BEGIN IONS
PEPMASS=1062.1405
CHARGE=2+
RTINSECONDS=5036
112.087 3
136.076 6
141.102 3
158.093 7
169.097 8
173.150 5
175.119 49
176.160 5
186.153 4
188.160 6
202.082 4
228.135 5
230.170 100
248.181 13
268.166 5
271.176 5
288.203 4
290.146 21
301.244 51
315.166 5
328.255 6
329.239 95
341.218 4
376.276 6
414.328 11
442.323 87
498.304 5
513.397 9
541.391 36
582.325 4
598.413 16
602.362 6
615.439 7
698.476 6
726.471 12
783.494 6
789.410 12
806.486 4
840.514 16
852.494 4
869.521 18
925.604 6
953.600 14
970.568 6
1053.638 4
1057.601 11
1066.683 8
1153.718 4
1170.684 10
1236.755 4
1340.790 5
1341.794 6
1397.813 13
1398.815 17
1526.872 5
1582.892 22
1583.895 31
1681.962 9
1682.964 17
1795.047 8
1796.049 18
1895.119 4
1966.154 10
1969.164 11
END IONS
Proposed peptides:
* (tmt)-VLVGQGGILSTPAVSNLIR, probability 99%
Bonds covered: 14 of 18 | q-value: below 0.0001 | Order not shown by the fragments: P12-V14, S15-L17
Fragment matches:
175.119 → y1
288.203 → y2
602.362 → y5
869.521 → y8
970.568 → y9
1057.601 → y10
1170.684 → y11
1340.790 → y13
1397.813 → y14
1582.892 → y16
1681.962 → y17
1795.047 → y18
329.239 → b1
442.323 → b2
541.391 → b3
598.413 → b4
726.471 → b5
783.494 → b6
840.514 → b7
953.600 → b8
1066.683 → b9
1153.718 → b10
158.093 → y1-NH3
271.176 → y2-NH3
498.304 → y4-NH3
852.494 → y8-NH3
1236.755 → b11-H2O
301.244 → a1
414.328 → a2
513.397 → a3
698.476 → a5
925.604 → a8
141.102 → internal PA-CO
169.097 → internal PA
202.082 → internal SN
228.135 → internal NL
268.166 → internal PAV
315.166 → internal SNL
341.218 → internal NLI
582.325 → internal PAVSNL
112.087 → imm R-NH3
230.170 → whole tag
1341.794 → y13 iso1
1398.815 → y14 iso1
1583.895 → y16 iso1
1682.964 → y17 iso1

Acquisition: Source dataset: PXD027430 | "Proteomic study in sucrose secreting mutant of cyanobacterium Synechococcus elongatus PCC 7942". Derived from Synechococcus elongatus PCC 7942 = FACHB-805. Sample conditions: strain: PCC 7942. Proteolytic enzyme: trypsin. What were the spectra measured on? Q Exactive HF.